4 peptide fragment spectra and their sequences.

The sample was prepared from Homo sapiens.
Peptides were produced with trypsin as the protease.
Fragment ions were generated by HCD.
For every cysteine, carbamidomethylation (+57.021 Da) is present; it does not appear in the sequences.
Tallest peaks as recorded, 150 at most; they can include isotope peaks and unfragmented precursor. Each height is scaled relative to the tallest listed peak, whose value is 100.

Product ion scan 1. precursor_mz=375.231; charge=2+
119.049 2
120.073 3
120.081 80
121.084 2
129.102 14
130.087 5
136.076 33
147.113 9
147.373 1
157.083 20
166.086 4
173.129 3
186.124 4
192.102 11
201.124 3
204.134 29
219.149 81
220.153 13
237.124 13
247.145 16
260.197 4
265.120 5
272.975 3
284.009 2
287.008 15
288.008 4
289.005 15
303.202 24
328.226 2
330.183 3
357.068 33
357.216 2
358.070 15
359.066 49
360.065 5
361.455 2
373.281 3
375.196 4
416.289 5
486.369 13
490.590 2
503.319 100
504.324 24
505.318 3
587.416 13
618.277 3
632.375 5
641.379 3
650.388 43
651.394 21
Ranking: {"VFSLVGK": "near certain, 99%"}
Formula: C36H60N8O9 | Cleavages seen: 6 of 6 | Stretches of unproven order: none
Assignments:
ion	m/z
Imm-F	120.081
Imm-F 13C	121.084
y1-H2O+	129.102
y1-NH3+	130.087
y1+	147.113
internal SL-CO	173.129
y2-H2O+	186.124
internal SL	201.124
y2+	204.134
a2+	219.149
a2+ 13C	220.153
b2+	247.145
y3+	303.202
internal SLVG	357.216
y4+	416.289
y5+	503.319
y5+ 13C	504.324
y6-H2O+	632.375
y6+	650.388
y6+ 13C	651.394

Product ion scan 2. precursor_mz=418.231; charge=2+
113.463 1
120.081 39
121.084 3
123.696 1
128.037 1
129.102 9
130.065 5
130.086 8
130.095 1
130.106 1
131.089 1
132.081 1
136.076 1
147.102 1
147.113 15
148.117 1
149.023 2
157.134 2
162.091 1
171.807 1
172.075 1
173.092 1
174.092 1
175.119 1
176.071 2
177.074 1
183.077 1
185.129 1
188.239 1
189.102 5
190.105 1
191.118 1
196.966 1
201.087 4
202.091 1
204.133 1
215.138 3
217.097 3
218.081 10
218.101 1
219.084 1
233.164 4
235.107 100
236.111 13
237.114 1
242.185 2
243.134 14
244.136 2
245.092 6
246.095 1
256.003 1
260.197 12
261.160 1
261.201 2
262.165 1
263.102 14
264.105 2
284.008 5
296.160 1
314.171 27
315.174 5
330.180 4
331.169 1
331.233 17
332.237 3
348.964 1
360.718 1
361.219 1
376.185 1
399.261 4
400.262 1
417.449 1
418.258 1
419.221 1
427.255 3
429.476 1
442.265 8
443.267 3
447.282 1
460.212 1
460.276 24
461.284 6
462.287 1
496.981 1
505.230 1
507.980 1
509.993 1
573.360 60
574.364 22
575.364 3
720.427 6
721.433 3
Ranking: {"N(deam)FLEALK": "near certain, 99%"}
Formula: C39H62N8O12 | Cleavages seen: 6 of 6 | Stretches of unproven order: none
Assignments:
ion	m/z
Imm-F	120.081
Imm-F 13C	121.084
y1-H2O+	129.102
y1-NH3+	130.086
y1-NH3+ 13C	131.089
y1+	147.113
y1+ 13C	148.117
internal AL-CO	157.134
internal EA-CO	173.092
internal EA-H2O	183.077
internal AL	185.129
internal EA	201.087
internal EA 13C	202.091
internal LE-CO	215.138
internal FL-CO	233.164
a2+	235.107
a2+ 13C	236.111
a2+ 13C2	237.114
y2-H2O+	242.185
internal LE	243.134
internal LE 13C	244.136
b2-H2O+	245.092
b2-H2O+ 13C	246.095
y2+	260.197
internal FL	261.160
y2+ 13C	261.201
internal FL 13C	262.165
b2+	263.102
b2+ 13C	264.105
internal LEA-H2O	296.160
internal LEA	314.171
internal LEA 13C	315.174
y3+	331.233
y3+ 13C	332.237
y6++	360.718
b3+	376.185
internal LEAL	427.255
y4-H2O+	442.265
y4-H2O+ 13C	443.267
y4+	460.276
y4+ 13C	461.284
y4+ 13C2	462.287
b4+	505.230
y5+	573.360
y5+ 13C	574.364
y5+ 13C2	575.364
y6+	720.427
y6+ 13C	721.433

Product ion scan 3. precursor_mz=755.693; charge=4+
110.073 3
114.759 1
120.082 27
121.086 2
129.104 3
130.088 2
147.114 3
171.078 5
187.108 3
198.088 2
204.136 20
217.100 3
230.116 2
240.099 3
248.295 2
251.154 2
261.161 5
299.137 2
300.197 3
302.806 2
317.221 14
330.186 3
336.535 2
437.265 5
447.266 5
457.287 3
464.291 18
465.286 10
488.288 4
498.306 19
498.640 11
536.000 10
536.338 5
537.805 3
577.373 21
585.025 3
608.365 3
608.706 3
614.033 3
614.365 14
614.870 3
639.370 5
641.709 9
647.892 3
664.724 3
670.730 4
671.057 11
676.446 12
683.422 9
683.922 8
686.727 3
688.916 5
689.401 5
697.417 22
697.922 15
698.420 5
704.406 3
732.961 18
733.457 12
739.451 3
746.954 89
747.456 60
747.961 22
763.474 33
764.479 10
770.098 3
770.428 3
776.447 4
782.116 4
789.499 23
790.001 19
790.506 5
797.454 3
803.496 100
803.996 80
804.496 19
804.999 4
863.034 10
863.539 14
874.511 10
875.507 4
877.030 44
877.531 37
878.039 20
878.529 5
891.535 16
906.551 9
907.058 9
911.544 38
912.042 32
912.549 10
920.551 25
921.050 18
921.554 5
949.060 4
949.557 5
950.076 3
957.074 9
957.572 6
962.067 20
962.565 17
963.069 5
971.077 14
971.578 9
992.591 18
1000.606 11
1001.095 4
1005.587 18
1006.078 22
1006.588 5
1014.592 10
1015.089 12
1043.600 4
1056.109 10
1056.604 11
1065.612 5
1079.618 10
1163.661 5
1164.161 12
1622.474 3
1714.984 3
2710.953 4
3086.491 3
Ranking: {"HILRFNRPFLVVIFSTSTQSVLFLGK": "near certain, 99%"}
Formula: C144H227N37O34 | Cleavages seen: 17 of 25 | Stretches of unproven order: H1-I2, L3-L10
Assignments:
ion	m/z
Imm-H	110.073
Imm-F	120.082
Imm-F 13C	121.086
y1-H2O+	129.104
y1-NH3+	130.088
y1+	147.114
y2-NH3+	187.108
y2+	204.136
internal TQ	230.116
b2+	251.154
internal FL	261.161
y3-NH3+	300.197
y3+	317.221
y8-H2O++	437.265
y4-NH3+	447.266
internal PFLV	457.287
y4+	464.291
b11+++	465.286
y9-NH3++	488.288
b12+++	498.306
b12+++ 13C	498.640
b13+++	536.000
b13+++ 13C	536.338
y5+	577.373
b14+++	585.025
b15+++	614.033
b10-NH3++	639.370
b10++	647.892
y6+	676.446
b11-NH3++	688.916
b11++	697.417
b11++ 13C	697.922
b11++ 13C2	698.420
b12++	746.954
b12++ 13C	747.456
b12++ 13C2	747.961
y7+	763.474
y7+ 13C	764.479
b20+++	782.116
b13++	803.496
b13++ 13C	803.996
b13++ 13C2	804.496
b13++ 13C3	804.999
y8-NH3+	874.511
y8-NH3+ 13C	875.507
b14++	877.030
b14++ 13C	877.531
b14++ 13C2	878.039
y8+	891.535
b15-H2O++	911.544
b15-H2O++ 13C	912.042
b15-H2O++ 13C2	912.549
b15++	920.551
b15++ 13C	921.050
b15++ 13C2	921.554
b16-H2O++	962.067
b16-H2O++ 13C	962.565
b16-H2O++ 13C2	963.069
b16++	971.077
b16++ 13C	971.578
y9+	992.591
b17-H2O++	1005.587
b17++	1014.592
b17++ 13C	1015.089
b18-H2O++	1056.109
b18-H2O++ 13C	1056.604
y10+	1079.618
b9-H2O+	1163.661
b20-NH3++	1164.161

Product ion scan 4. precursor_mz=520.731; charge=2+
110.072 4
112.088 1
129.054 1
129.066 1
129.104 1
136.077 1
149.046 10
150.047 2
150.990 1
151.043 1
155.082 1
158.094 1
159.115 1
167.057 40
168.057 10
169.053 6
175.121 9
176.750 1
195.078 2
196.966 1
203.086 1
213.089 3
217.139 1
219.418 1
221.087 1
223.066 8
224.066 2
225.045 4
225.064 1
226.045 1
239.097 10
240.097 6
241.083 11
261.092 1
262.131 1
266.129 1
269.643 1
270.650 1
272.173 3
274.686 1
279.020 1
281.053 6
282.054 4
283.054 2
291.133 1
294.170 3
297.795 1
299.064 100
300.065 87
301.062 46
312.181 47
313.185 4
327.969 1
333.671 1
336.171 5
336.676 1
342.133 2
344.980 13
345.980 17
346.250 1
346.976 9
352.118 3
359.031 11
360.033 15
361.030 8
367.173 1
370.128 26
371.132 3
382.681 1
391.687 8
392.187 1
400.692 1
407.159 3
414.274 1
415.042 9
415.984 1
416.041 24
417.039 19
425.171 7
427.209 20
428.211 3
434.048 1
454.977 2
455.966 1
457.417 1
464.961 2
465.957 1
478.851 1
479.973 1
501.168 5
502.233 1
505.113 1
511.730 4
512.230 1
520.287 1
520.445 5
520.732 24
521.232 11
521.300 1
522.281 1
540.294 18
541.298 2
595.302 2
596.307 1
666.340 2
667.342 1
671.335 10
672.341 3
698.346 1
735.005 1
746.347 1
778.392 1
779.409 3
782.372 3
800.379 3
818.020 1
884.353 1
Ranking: {"(pyro)-QEEMIDHR": "near certain, 99%"}
Formula: C42H65N13O16S | Cleavages seen: 6 of 7 | Stretches of unproven order: Q1-E2
Assignments:
ion	m/z
Imm-H	110.072
Imm-R-NH3	112.088
y1-NH3+	158.094
y1+	175.121
a2+	213.089
b2+	241.083
y4++	270.650
y2-H2O+	294.170
y2+	312.181
y2+ 13C	313.185
y5++	336.171
y5++ 13C	336.676
a3+	342.133
b3-H2O+	352.118
b3+	370.128
b3+ 13C	371.132
y6-H2O++	391.687
y6-H2O++ 13C	392.187
y6++	400.692
y3+	427.209
y3+ 13C	428.211
b4+	501.168
precursor-H2O++	511.730
precursor-H2O++ 13C	512.230
precursor++	520.732
precursor++ 13C	521.232
y4-H2O+	522.281
y4+	540.294
y4+ 13C	541.298
y5+	671.335
y5+ 13C	672.341
y6-H2O+	782.372
y6+	800.379